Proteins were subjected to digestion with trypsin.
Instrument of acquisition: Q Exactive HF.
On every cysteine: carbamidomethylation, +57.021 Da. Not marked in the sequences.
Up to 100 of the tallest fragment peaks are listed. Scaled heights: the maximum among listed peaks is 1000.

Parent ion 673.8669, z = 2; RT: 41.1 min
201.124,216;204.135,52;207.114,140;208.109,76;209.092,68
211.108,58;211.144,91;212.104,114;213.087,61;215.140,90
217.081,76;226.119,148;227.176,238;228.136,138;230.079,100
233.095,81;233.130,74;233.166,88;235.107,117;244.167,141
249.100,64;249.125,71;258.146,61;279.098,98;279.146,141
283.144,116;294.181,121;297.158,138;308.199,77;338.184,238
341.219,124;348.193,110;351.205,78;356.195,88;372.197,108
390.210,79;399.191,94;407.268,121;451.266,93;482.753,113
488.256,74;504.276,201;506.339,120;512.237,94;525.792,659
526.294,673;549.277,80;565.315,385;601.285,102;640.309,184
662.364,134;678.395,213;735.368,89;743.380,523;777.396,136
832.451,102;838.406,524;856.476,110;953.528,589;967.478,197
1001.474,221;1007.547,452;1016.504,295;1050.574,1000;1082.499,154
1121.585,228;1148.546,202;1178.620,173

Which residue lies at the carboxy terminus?
Arginine, written R.

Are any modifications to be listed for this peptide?
No reportable modification.

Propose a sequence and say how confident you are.
APQPPLPWEGVR (secure)

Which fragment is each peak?
279.146 = b3-H2O; 297.158 = b3; 308.199 = int PPL; 372.197 = y6²⁺; 525.792 = y9²⁺; 526.294 = y9²⁺+i; 743.380 = y6; 856.476 = y7; 953.528 = y8; 1016.504 = b9; 1050.574 = y9; 1178.620 = y10

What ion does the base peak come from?
m/z 1050.574 is labelled y9, which refers to the last 9 residues (PPLPWEGVR), charge 1+.

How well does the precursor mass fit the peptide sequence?
The expected m/z is 673.8644, making the error +3.7 ppm.